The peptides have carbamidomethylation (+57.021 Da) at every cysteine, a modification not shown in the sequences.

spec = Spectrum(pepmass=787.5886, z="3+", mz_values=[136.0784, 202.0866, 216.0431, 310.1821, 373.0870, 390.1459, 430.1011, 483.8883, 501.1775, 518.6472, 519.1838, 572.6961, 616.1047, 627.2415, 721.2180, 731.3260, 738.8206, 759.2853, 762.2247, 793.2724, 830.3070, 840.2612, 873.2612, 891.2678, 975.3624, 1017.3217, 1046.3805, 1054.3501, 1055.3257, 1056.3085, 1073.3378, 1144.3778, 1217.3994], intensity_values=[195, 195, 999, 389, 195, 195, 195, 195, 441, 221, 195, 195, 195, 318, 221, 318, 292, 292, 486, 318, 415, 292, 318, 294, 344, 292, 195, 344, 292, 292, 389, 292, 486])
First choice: ASNKY[+79.9663]GEY[+79.9663]AYYEY[+79.9663]EY[+79.9663]K, probability 0.65 / AS[+79.9663]NKY[+79.9663]GEYAYYEY[+79.9663]EY[+79.9663]K, probability 0.15 / AS[+79.9663]NKYGEY[+79.9663]AYYEY[+79.9663]EY[+79.9663]K, probability 0.10
Localization is not certain.
What each peak is for the first candidate: 216.0431 (imm. Y(ph)); 762.2247 (y4); 1217.3994 (y7); 501.1775 (y3-H2O); 830.3070 (b7); 1073.3378 (b8); 1054.3501 (y6); 873.2612 (y5-H2O); 891.2678 (y5); 1055.3257 (b8-H2O); 1056.3085 (b8-NH3); 1144.3778 (b9); 136.0784 (imm. Y); 390.1459 (y2); 519.1838 (y3); 572.6961 (b9(2+))

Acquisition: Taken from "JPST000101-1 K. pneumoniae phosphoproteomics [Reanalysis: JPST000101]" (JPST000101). Organism(s): Klebsiella pneumoniae. Proteins were digested with trypsin. The peptides were measured on TripleTOF 5600.